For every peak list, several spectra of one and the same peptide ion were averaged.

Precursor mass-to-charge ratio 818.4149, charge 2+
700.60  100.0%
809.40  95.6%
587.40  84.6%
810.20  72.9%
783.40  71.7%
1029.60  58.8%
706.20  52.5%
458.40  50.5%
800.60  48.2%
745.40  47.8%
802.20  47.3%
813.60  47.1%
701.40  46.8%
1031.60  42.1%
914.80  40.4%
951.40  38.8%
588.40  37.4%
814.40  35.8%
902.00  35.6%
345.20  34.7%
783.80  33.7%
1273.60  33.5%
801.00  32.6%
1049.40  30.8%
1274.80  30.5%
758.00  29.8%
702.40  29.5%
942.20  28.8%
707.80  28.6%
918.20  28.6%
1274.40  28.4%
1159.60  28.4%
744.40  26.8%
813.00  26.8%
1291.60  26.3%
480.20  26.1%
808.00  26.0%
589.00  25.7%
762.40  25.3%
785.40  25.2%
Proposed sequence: GFGTDEDTIIEIVAR - 99%
Elemental formula: C71H114N18O26
Theoretical neutral mass: 1634.8152 Da
Explained intensity: 43%
Order not fixed by the main ion series: G1-T4, D5-E6, V13-R15
Labelled peaks: 345.20 [y3] | 458.40 [y4] | 587.40 [y5] | 588.40 [y5 iso1] | 700.60 [y6] | 701.40 [y6 iso1] | 809.40 [precursor-H2O 2+] | 813.60 [y7] | 914.80 [y8] | 1029.60 [y9] | 1049.40 [b10] | 1273.60 [y11] | 1274.40 [y11 iso1] | 1291.60 [b12]

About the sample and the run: Sampled organism(s): Danio rerio. These are CID spectra. Fragments were measured at unit resolution, so match them within 0.5 m/z.